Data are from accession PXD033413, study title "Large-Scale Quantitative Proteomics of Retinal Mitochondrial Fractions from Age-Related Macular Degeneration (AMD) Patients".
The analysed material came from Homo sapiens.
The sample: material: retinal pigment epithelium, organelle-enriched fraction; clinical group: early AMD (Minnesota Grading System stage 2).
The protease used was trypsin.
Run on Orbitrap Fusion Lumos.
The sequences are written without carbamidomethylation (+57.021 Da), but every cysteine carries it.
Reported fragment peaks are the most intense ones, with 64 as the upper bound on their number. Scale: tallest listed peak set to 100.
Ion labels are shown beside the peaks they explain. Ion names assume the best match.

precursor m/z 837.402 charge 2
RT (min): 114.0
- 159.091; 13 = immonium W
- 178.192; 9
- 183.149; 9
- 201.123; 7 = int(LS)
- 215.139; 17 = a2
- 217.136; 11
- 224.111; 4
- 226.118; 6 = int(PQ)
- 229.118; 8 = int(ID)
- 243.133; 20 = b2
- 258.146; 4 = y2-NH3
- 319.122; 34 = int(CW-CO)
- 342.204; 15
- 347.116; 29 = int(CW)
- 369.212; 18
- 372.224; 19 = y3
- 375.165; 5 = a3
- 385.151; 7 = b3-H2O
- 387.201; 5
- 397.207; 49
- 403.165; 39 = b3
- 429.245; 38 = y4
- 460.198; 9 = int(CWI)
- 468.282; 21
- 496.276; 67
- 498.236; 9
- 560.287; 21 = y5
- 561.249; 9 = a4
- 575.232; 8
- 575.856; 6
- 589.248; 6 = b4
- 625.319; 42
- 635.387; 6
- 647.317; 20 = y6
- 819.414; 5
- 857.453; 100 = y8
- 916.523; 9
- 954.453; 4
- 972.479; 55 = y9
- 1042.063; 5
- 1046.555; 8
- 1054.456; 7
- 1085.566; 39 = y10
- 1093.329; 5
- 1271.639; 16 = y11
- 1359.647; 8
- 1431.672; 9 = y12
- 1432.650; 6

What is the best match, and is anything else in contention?
  LECWIDPLSMGPQK, 0.99

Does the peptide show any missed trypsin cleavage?
Missed cleavages: none.

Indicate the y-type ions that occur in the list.
y3, y4, y5, y6, y8, y9, y10, y11 and y12.